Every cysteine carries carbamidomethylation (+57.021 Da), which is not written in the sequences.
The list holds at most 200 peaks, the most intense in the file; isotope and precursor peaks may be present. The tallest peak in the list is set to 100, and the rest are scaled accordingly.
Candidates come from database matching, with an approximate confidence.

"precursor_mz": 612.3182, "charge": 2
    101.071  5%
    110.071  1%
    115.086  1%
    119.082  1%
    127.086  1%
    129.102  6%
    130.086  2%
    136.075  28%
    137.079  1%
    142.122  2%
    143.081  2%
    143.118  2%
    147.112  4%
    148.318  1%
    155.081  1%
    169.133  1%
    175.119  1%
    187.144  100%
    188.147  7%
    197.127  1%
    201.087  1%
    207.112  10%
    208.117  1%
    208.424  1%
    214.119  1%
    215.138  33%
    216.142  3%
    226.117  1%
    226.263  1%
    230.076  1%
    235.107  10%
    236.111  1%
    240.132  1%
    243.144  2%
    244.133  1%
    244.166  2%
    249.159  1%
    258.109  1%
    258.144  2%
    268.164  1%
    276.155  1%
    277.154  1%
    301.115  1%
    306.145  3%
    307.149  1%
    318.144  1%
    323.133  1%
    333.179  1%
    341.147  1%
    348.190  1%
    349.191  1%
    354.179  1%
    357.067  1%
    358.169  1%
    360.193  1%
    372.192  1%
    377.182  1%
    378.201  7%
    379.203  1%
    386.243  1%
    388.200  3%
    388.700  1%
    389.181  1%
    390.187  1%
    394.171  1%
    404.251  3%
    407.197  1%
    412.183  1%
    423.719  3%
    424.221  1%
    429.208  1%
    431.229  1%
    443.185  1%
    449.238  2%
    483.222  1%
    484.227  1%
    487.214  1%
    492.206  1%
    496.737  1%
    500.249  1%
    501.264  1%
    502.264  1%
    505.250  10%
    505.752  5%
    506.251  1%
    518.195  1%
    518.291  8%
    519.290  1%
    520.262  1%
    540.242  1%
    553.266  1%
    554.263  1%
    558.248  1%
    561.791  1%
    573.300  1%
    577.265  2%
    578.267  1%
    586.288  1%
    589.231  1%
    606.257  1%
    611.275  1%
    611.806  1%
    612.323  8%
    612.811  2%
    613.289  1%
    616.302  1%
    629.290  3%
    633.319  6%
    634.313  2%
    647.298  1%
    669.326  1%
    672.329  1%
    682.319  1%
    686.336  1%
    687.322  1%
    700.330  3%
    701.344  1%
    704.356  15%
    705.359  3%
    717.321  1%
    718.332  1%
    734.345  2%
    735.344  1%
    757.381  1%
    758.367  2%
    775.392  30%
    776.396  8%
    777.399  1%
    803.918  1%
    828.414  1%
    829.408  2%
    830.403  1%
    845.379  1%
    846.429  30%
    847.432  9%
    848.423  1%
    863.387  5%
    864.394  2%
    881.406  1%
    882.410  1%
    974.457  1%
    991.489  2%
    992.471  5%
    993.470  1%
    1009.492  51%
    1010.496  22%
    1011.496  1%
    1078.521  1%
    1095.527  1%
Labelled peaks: y1 (147.112), y2 (276.155), y3 (404.251), y4 (518.291), y5 (633.319), y6 (704.356), y7 (775.392), y7²⁺ (388.200), y8 (846.429), y8²⁺ (423.719), y9 (1009.492), y9²⁺ (505.250), y10²⁺ (561.791), b2 (215.138), b3 (378.201), b4 (449.238), y1-H2O (129.102), y1-NH3 (130.086), y2-H2O (258.144), y3-H2O (386.243), y4-NH3 (501.264), y6-NH3 (687.322), y7-H2O (757.381), y7-NH3 (758.367), y8-H2O (828.414), y8-NH3 (829.408), y9-H2O (991.489), y9-NH3 (992.471), y9-NH3²⁺ (496.737), b2-H2O (197.127), b3-H2O (360.193), b4-H2O (431.229), b6-H2O (573.300), a2 (187.144), internal AA-CO (115.086), internal AA (143.081), internal YA-CO (207.112), internal AAA (214.119), internal DN (230.076), internal YA (235.107), internal NK (243.144), internal IY-CO (249.159), internal AAD (258.109), internal IY (277.154), internal ADN (301.115), internal YAA (306.145), internal IYA (348.190), internal DNK (358.169), internal YAAA (377.182), internal ADNK (429.208), internal DNKE (487.214), Imm-Y (136.075), Imm-Y isotope (137.079), a2 isotope (188.147), internal YA-CO isotope (208.117), b2 isotope (216.142), internal YA isotope (236.111), internal YAA isotope (307.149), b3 isotope (379.203), y7²⁺ isotope (388.700), y8²⁺ isotope (424.221), y9²⁺ isotope (505.752), y9²⁺ 2nd isotope (506.251), y6 isotope (705.359), y7 isotope (776.396), y7 2nd isotope (777.399), y8 isotope (847.432), y9-NH3 isotope (993.470), y9 isotope (1010.496), y9 2nd isotope (1011.496)
Match: TIYAAADNKEK
Match probability: 99%
Mods: none | Formula: C53H86N14O19 | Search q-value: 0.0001

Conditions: Protease for the digest: trypsin. Source instrument: Orbitrap Exploris 480.